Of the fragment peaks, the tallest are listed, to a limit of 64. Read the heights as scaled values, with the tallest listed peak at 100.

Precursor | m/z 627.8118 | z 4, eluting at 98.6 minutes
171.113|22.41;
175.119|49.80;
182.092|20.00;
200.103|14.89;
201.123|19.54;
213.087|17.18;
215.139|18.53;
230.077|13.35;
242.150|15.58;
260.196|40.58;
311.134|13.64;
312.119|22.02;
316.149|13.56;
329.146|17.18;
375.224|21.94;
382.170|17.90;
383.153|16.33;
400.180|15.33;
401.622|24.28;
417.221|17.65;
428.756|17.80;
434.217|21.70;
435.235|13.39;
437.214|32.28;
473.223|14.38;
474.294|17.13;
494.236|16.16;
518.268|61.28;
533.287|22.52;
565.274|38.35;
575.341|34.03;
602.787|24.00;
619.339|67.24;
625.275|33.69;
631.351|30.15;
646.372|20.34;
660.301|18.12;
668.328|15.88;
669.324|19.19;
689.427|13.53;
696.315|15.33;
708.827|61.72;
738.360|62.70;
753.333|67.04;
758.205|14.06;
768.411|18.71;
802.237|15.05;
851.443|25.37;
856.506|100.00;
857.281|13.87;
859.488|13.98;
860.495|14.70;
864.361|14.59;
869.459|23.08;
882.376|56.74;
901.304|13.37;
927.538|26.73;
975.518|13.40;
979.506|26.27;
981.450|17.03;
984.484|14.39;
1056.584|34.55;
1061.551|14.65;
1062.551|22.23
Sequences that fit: {"AAVHDMILQLPDGYDTHITAGGGR": "very strong"}
Molecular formula: C108H170N32O35S
Calculated monoisotopic mass: 2507.2227 Da
Precursor mass error: -1.8 ppm
Share of listed intensity explained: 34%
Backbone bonds with an ion: 16 of 23
Neutral mass: 2507.218 Da
Residues whose order the peaks leave open: A1-V3, H4-D5, G13-Y14, A20-G23
Peak identities:
mz,ion
175.12,y1
417.22,y5
518.27,y6
631.35,y7
768.41,y8
869.46,y9
435.24,y9^2
984.48,y10
602.79,y12^2
660.30,y13^2
708.83,y14^2
242.15,b3
494.24,b5
625.28,b6
738.36,b7
851.44,b8
979.51,b9
565.27,y11-H2O^2
Looks chimeric with: QAEAPLLVAMGR [z=2] - b2 200.10, b3 329.15, b4 400.18, y4 434.22, y5 533.29, y6 646.37, y8 856.51, y9 927.54, y10 1056.58

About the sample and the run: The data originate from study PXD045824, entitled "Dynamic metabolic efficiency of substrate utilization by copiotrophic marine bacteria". Organisms in this study: Alteromonas macleodii and Ruegeria pomeroyi DSS-3. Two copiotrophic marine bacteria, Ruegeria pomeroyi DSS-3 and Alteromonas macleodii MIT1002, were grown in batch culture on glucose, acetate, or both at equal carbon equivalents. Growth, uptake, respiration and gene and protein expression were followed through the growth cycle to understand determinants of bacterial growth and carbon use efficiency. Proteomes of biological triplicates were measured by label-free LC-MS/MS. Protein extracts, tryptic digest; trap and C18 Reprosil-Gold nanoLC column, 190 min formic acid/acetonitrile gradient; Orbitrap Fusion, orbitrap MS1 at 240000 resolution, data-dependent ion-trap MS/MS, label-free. The sample: strain: DSS-3; material: cells; medium: acetate. Proteolysis: trypsin. Measured on Orbitrap Fusion.